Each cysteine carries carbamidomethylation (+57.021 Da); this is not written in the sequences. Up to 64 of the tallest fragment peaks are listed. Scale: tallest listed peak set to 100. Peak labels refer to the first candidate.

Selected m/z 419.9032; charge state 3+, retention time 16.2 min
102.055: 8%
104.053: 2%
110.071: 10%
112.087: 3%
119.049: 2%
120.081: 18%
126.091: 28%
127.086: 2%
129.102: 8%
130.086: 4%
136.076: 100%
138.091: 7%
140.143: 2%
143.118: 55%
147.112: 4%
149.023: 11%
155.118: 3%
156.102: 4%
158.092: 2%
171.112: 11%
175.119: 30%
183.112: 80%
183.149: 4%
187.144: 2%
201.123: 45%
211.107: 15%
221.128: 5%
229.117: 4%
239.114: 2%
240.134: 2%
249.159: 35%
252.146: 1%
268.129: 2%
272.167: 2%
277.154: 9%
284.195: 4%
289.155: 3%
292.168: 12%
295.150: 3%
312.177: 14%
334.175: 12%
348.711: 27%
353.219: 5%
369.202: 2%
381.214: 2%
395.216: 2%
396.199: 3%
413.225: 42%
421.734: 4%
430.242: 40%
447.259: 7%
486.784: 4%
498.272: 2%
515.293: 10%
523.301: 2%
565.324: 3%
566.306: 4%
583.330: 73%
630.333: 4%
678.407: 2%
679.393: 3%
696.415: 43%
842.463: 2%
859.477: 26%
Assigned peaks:
136.076,imm Y
583.330,y4
143.118,imm K(ac)
201.123,a2
696.415,y5
413.225,y3
430.242,y6++
249.159,internal-LY-CO
175.119,y1
126.091,imm K(ac)-NH3
348.711,y5++
859.477,y6
211.107,b2-H2O
312.177,y2
334.175,internal-GLY
292.168,y4++
171.112,internal-GL
110.071,imm H
515.293,y8++
277.154,internal-LY
102.055,a1
447.259,internal-YLK(ac)
229.117,b2
284.195,internal-LK(ac)
486.784,y7++
566.306,y4-NH3
679.393,y5-NH3
295.150,y2-NH3
565.324,y4-H2O
112.087,imm R-NH3
396.199,y3-NH3
268.129,b3-H2O
158.092,y1-NH3
239.114,internal-TH
395.216,y3-H2O
381.214,b4-H2O
678.407,y5-H2O
Suggested sequence: EVGLYLK(ac)THR (99%)
Chemical formula: C57H92N16O16
Calculated mass: 1256.6877 Da
Matched intensity: 79%
Bonds covered: 8 of 9
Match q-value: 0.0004
From protein: Esterase (SCO7057, Q9FC27)
Stretches of unproven order: E1-V2

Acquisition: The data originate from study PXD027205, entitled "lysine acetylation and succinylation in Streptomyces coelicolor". Sample: Streptomyces coelicolor. The study maps lysine acetylation and succinylation in Streptomyces coelicolor and tests how deleting the sirtuin-type deacylases CobB1 and CobB2 changes them. Wild type was profiled for the acetylome, and wild type, ∆SccobB1 and ∆SccobB2 were quantified in three biological replicates after antibody enrichment of acetylated or succinylated peptides. Recorded for this sample: strain: M145; material: mycelium cells; medium: TSB with 50 mM glucose; time: log phase, 2 days. Digest: trypsin. For these measurements the instrument was Q Exactive HF-X and fragmentation was done by HCD.